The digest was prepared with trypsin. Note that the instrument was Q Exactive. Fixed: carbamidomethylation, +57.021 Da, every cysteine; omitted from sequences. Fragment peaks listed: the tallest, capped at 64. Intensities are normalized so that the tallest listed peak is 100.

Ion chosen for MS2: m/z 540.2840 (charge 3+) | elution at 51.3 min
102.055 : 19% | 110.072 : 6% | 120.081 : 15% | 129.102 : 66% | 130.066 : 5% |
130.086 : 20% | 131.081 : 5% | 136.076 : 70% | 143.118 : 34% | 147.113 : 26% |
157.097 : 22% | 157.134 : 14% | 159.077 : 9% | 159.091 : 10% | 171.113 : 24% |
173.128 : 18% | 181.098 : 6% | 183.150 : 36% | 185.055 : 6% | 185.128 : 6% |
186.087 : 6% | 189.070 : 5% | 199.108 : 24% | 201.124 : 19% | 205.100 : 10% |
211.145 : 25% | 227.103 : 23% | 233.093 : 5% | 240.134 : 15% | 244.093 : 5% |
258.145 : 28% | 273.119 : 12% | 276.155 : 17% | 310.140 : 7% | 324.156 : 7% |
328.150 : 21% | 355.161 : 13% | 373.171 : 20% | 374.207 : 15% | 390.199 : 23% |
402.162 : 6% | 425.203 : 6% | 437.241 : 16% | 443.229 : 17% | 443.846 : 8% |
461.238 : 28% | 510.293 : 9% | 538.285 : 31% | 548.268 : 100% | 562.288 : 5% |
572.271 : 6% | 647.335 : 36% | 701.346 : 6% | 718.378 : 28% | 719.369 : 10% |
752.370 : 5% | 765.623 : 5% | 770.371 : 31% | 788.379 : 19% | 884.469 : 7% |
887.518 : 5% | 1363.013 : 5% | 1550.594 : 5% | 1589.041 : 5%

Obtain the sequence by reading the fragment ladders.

With m/z 540.2840 and charge 3+, the precursor has a neutral mass of 1617.830 Da.

The y ions, taken from the C-terminus, build up from water plus a proton (19.018):
y1 147.113: +128.095 = K
y2 276.155: +129.042 = E
y3 390.199: +114.044 = N
y4 461.238: +71.039 = A
y5 548.268: +87.030 = S
y6 647.335: +99.067 = V
y7 718.378: +71.043 = A
Beyond the last y ion, up to the whole peptide (MH+): 900.46 = a gap that this step does not resolve

b series read N-terminus first; origin at a proton (1.007):
b2 199.108: +198.101 = a gap consistent with P + T
b3 328.150: +129.042 = E
b4 425.203: +97.053 = P
b5 538.285: +113.082 = L/I
b6 701.346: +163.061 = Y
b7 788.379: +87.033 = S

Joining the ladders at b 788.379 and y 718.378: 113.09 = L/I

Combined: [198.101 Da]EPLYSLAVSANEK. These steps give only the mass of each gap. Mass does not tell L from I, so L stands for either.

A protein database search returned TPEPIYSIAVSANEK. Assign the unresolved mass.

- TP: calculated 198.100, observed 198.101
Whole peptide: calculated 1617.825 Da, measured 1617.830.

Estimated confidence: 99%
Marked peaks: y1 = 147.113; y2 = 276.155; y3 = 390.199; y4 = 461.238; y5 = 548.268; y6 = 647.335; y7 = 718.378; b2 = 199.108; b3 = 328.150; b4 = 425.203; b5 = 538.285; b6 = 701.346; b7 = 788.379; y1-H2O = 129.102; y1-NH3 = 130.086; y2-H2O = 258.145; y2-NH3(2+) = 130.066; y3-NH3 = 373.171; y4-H2O = 443.229; b2-H2O = 181.098; b3-H2O = 310.140; b7-H2O = 770.371; a2 = 171.113; a5 = 510.293; internal SA-CO = 131.081; internal IA-CO = 157.134; internal SA = 159.077; internal SI-CO = 173.128; internal PI-CO = 183.150; internal IA = 185.128; internal AN = 186.087; internal SI = 201.124; internal PI = 211.145; internal PE = 227.103; internal NE = 244.093; internal SAN = 273.119; internal PEP = 324.156; internal PIY = 374.207; internal SANE = 402.162; internal PEPI = 437.241; E immonium = 102.055; Y immonium = 136.076